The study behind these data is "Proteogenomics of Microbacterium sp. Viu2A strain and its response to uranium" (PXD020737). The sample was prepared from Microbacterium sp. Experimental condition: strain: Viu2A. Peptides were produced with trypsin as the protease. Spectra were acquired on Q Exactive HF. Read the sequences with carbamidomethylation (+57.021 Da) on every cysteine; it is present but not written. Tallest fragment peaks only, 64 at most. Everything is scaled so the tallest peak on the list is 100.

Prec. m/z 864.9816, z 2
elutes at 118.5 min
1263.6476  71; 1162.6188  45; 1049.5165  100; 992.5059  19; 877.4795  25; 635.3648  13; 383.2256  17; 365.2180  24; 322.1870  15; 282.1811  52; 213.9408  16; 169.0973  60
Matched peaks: 169.0973 AP internal; 282.1811 b3; 322.1870 y2; 383.2256 PALT internal; 877.4795 y7; 992.5059 y8; 1049.5165 y9; 1162.6188 y10; 1263.6476 y11
Interpretation: IAPALTIGDIELAEFR - good
Modifications: none; Molecular formula: C79H129N19O24; Calculated monoisotopic mass: 1727.9458 Da; Mass error: +1.7 ppm; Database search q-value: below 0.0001; Order not shown by the fragments: I1-P3, A4-L5, I10-E14, F15-R16